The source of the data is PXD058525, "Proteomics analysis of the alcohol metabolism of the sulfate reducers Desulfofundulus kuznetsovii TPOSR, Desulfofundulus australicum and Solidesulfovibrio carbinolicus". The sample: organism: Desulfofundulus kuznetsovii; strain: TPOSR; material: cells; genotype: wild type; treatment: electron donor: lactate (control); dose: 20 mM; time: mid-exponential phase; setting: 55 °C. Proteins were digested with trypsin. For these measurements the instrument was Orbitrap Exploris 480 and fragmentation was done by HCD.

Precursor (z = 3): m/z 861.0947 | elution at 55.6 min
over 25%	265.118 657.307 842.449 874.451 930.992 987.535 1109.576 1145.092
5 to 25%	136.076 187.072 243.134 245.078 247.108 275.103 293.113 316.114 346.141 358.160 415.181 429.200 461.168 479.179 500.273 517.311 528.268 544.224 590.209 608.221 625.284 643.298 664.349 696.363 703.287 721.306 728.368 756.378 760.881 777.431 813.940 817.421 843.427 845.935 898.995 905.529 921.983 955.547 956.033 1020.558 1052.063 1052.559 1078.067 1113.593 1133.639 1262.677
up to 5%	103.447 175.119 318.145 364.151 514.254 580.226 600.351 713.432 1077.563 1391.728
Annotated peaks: y_1 +R (175.119); y_4 +TQI (517.311); y_5 +M[Oxidation] (664.349); y_6 +I (777.431); y_7 +K (905.529); y_8 +D (1020.558); y_9 +L (1133.639); y_10 +E (1262.677); y_11 +E (1391.728); y_11++ (696.363); y_12++ +E (760.881); y_13++ +L (817.421); y_14++ +G (845.935); y_15++ +G (874.451); y_16++ +L (930.992); y_17++ +I (987.535); y_18++ +E (1052.063); y_19++ +D (1109.576); y_20++ +A (1145.092); b_2 +EY (293.113); b_3 +A (364.151); b_4 +D (479.179); b_5 +E (608.221); b_6 +I (721.306); y_5-CH4SO (600.351); y_6-CH4SO (713.432); y_14-CH4SO++ (813.940); y_15-CH4SO++ (842.449); y_16-CH4SO++ (898.995); y_16-H2O++ (921.983); b_2-H2O (275.103); b_3-H2O (346.141); b_4-H2O (461.168); b_5-H2O (590.209); b_6-H2O (703.287); a_2 (265.118); a_5 (580.226); AD internal (187.072); EI internal (243.134); DE internal (245.078); ADE internal (316.114); DEI internal (358.160); ADEI internal (429.200); Imm-Y (136.076); y_18++ M+1 (1052.559)
Matches: {"EYADEILGGLEEELDKIM[Oxidation]TQIR": "99%"}
Chemical formula: C111H181N27O41S | Error: -0.2 ppm | Bonds covered: 18 of 21 | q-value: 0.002 | From protein: ATPase (SAMN02745219_02880, A0A1M6KGH9) | Measured neutral mass: 2580.262 Da